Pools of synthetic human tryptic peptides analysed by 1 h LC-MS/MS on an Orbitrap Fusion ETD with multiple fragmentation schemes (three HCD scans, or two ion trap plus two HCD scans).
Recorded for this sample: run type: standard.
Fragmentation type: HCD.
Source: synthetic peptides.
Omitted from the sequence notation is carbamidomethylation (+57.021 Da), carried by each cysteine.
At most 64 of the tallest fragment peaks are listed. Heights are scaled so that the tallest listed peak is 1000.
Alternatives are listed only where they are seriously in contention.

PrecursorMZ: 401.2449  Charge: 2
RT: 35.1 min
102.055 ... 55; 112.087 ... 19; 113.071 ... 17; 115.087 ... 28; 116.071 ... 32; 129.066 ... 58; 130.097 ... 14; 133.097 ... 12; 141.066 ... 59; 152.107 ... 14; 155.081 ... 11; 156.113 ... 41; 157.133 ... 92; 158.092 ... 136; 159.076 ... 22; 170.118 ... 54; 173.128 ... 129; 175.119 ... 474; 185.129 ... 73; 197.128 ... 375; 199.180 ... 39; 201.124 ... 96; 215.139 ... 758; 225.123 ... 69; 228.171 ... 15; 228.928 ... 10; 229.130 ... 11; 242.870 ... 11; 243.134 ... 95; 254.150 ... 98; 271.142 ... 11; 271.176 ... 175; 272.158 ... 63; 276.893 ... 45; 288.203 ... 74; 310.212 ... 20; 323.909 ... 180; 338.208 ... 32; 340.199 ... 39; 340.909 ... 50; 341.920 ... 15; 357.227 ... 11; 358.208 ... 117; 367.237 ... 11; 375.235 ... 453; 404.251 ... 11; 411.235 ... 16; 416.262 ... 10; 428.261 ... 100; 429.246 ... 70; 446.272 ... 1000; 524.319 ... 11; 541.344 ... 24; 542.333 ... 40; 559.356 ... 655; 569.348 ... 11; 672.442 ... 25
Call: ELLASLR (99%)
Formula: C35H64N10O11 | Matched intensity: 81% | Cleavages seen: 6 of 6 | Neutral mass: 800.475 Da
Marked peaks: 175.119 = y1 +R; 288.203 = y2 +L; 375.235 = y3 +S; 446.272 = y4 +A; 559.356 = y5 +L; 672.442 = y6 +L; 243.134 = b2 +EL; 158.092 = y1-NH3; 271.176 = y2-NH3; 357.227 = y3-H2O; 358.208 = y3-NH3; 428.261 = y4-H2O; 429.246 = y4-NH3; 541.344 = y5-H2O; 542.333 = y5-NH3; 225.123 = b2-H2O; 338.208 = b3-H2O; 102.055 = a1; 215.139 = a2; 141.066 = AS-H2O internal; 157.133 = LA-CO internal; 159.076 = AS internal; 173.128 = SL-CO internal; 185.129 = LA internal; 201.124 = SL internal; 254.150 = LAS-H2O internal; 272.158 = LAS internal; 112.087 = imm R-NH3